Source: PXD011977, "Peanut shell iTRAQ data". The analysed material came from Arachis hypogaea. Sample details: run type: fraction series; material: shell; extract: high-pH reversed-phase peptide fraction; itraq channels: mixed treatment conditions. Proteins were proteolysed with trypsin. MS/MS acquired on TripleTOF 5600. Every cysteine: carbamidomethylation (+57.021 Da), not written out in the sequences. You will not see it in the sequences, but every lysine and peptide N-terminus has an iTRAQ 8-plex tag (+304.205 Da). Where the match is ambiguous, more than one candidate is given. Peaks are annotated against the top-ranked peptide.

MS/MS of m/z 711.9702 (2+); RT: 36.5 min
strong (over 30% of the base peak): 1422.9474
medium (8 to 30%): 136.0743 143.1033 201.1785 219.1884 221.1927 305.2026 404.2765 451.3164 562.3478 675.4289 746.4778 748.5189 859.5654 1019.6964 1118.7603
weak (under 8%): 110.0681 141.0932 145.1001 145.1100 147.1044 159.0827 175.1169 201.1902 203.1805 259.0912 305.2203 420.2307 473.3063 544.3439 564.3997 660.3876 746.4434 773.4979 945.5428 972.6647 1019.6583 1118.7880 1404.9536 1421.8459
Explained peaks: {"b1": 404.2765, "y1": 451.3164, "b2-H2O": 473.3063, "b3-H2O": 544.3439, "b3": 562.3478, "y2": 564.3997, "b4": 675.4289, "b5": 746.4778, "y4": 748.5189, "b6": 859.5654, "y7": 1019.6583, "prec": 1422.9474}
Call: VSALALLK
Confidence: 0.99
Lower-ranked matches: none
PTMs: only the fixed ones
Molecular formula: C52[13C]14H119N15[15N]2O16
Theoretical neutral mass: 1421.9431 Da
Precursor error: -12.1 ppm
Matched intensity: 50%
Residues the ladder does not order: S2-A3